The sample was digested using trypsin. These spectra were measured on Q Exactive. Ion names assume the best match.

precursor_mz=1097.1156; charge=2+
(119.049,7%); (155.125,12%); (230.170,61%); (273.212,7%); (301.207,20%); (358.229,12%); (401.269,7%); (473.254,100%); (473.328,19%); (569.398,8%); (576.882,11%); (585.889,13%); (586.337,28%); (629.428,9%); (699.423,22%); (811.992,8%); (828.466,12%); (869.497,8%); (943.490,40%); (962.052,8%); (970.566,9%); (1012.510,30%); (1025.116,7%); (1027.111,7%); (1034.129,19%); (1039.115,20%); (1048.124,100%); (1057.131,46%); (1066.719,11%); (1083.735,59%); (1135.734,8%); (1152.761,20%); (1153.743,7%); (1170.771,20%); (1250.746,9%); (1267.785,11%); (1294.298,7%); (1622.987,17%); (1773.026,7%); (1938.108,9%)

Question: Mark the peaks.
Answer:
* 473.328 = y2
* 629.428 = y3
* 1083.735 = y5
* 1250.746 = y6
* 301.207 = b1
* 358.229 = b2
* 473.254 = b3
* 586.337 = b4
* 699.423 = b5
* 828.466 = b6
* 943.490 = b7
* 1066.719 = y5-NH3
* 1152.761 = y6-H3PO4
* 576.882 = y6-H3PO4²⁺
* 1267.785 = y7-H3PO4
* 1622.987 = y10-H3PO4
* 1012.510 = b8-H3PO4
* 273.212 = a1
* 1048.124 = prec-H3PO4²⁺
* 230.170 = cleaved tag

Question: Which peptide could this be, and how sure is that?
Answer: (+229.16)-AGDLLEDS(+79.97)PK(+229.16)RPK(+229.16)
Certainty: 99%
Runners-up: nothing close

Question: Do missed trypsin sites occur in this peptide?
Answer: The number of missed sites is 1: after K10.

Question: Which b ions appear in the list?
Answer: b1, b2, b3, b4, b5, b6 and b7.

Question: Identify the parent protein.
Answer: Hepatoma-derived growth factor (HDGF, P51858), residues 158 to 170.